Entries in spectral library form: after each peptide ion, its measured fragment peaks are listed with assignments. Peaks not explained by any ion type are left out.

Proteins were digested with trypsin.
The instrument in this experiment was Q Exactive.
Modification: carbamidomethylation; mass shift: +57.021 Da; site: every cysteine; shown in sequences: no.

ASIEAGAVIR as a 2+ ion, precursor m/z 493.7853
72.082 11 immonium V
84.045 3 immonium E-H2O
86.097 100 immonium L/I
102.056 3 immonium E
131.082 6 a2
159.077 6 b2
173.129 11 internal SI-CO
175.119 11 y1
183.113 5 internal SI-H2O
201.124 6 internal SI
215.139 8 internal IE-CO
228.135 3 internal GAV
243.134 9 internal IE
244.166 2 a3
254.150 12 b3-H2O
271.177 3 y2-NH3
272.161 2 b3
288.203 3 y2
387.272 2 y3
458.309 2 y4
515.331 17 y5
586.368 33 y6
697.400 4 y7-H2O
715.411 30 y7
828.495 5 y8
Confidence: near certain

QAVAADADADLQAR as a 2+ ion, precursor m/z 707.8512
101.071 14 a1
171.113 14 internal AV
172.108 33 a2
182.093 18 b2-H2O
200.103 78 b2
282.145 100 b3-NH3
299.172 54 b3
423.234 29 b5-H2O
487.299 58 y4
673.363 22 y6
788.388 57 y7
859.427 60 y8
974.452 71 y9
1045.491 53 y10
1116.526 74 y11
1215.592 55 y12
Confidence: near certain

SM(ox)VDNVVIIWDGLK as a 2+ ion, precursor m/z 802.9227
129.103 20 y1-H2O
147.113 49 y1
159.092 57 immonium W
235.075 100 b2
317.218 11 y3
334.142 13 b3
428.214 12 internal VDNV
432.246 15 y4
618.325 14 y5
645.256 10 b6-NH3
731.409 21 y6
844.498 26 y7
943.562 20 y8
Confidence: near certain

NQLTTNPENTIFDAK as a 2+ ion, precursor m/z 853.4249
120.081 2 immonium F
129.102 10 y1-H2O
130.086 5 y1-NH3
147.113 10 y1
201.123 2 y2-NH3
215.114 3 a2
215.139 7 internal LT
216.098 2 internal TN
218.150 16 y2
226.082 35 b2-NH3
242.149 2 internal QL
243.109 100 b2
311.171 4 internal NTI-H2O
329.180 2 internal NTI
333.177 11 y3
338.182 4 b3-H2O
339.166 6 b3-NH3
341.145 7 internal NPE
356.192 43 b3
439.229 2 b4-H2O
440.214 3 b4-NH3
442.194 3 internal TNPE
457.240 9 b4
480.245 22 y4
540.276 2 b5-H2O
555.277 4 internal PENTI
593.330 6 y5
694.377 7 y6
808.419 10 y7
937.465 2 y8
1016.502 3 y9-H2O
1034.515 55 y9
1131.531 2 y10-NH3
1148.556 12 y10
1249.605 16 y11
1350.653 20 y12
1463.739 10 y13
Confidence: near certain

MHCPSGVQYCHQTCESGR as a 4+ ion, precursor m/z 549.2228
158.093 8 y1-NH3
175.119 11 y1
185.092 8 internal PS
200.140 8 internal VQ-CO
228.135 6 internal VQ
232.141 9 y2
264.135 9 internal QY-CO
269.107 63 b2
292.129 6 internal QY
298.097 30 internal HC
319.172 34 y3
402.144 7 internal CPSG
429.137 100 b3
448.216 24 y4
461.159 8 internal YCH
595.212 7 b5-H2O
608.245 29 y5
642.248 8 a6
652.233 13 b6-H2O
670.245 73 b6
709.293 53 y6
769.310 28 b7
819.341 12 y7-H2O
820.326 8 y7-NH3
837.350 38 y7
974.409 31 y8
1297.505 6 y10
Confidence: near certain